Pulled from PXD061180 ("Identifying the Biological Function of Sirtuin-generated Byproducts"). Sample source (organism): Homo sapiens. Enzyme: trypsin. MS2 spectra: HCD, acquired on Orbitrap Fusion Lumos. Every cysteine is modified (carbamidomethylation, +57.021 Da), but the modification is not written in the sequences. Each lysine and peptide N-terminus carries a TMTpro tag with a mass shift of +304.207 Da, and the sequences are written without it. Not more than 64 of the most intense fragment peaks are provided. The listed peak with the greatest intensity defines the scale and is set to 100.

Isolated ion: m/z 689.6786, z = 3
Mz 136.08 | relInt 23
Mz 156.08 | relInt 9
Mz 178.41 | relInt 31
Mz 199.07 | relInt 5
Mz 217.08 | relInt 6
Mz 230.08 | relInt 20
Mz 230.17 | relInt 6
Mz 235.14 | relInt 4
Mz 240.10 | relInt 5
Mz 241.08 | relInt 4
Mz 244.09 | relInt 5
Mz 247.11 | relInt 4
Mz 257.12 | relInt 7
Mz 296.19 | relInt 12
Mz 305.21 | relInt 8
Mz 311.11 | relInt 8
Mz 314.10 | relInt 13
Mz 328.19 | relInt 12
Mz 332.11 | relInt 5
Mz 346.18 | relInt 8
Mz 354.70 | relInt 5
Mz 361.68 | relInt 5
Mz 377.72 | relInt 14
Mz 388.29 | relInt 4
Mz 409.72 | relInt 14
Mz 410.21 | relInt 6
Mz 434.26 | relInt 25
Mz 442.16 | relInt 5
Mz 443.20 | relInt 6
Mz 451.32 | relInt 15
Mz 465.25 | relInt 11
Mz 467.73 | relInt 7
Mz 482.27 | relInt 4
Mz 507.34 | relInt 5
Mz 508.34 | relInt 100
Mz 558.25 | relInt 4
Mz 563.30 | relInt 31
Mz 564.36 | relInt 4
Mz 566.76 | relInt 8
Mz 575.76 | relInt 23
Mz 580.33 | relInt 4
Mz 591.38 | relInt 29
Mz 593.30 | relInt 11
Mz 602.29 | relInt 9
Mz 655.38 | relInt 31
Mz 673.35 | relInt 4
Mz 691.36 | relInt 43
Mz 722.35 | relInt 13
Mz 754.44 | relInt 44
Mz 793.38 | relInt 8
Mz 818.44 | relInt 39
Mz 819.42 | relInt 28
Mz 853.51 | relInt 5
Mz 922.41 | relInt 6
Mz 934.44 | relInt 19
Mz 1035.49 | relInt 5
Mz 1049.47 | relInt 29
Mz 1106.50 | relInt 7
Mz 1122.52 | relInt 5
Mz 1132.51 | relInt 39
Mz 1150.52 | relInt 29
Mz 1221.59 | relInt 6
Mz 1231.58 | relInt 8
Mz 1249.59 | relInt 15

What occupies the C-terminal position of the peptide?
K (lysine).

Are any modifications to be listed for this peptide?
Yes, it bears oxidation on M10.

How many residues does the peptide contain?
Number of residues: 12.

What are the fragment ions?
imm(Y) = 136.08, internal DT-H2O = 199.07, internal DT = 217.08, internal QD = 244.09, internal QQ = 257.12, y3-CH4SO++ = 296.19, intact tag = 305.21, internal YM(ox) = 311.11, internal DDT-H2O = 314.10, y3++ = 328.19, internal DDT = 332.11, y4-CH4SO++ = 377.72, y4++ = 409.72, b1 = 434.26, y1 = 451.32, y2 = 508.34, b2 = 563.30, y3-CH4SO = 591.38, y3 = 655.38, b3-H2O = 673.35, b3 = 691.36, y4-CH4SO = 754.44, y4 = 818.44, b4 = 819.42, y5-CH4SO = 853.51, b5 = 934.44, b6 = 1049.47, a7 = 1122.52, b7-H2O = 1132.51, b7 = 1150.52, a8 = 1221.59, b8-H2O = 1231.58, b8 = 1249.59

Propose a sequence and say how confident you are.
  EEQQDDTVYM(ox)GK (99%)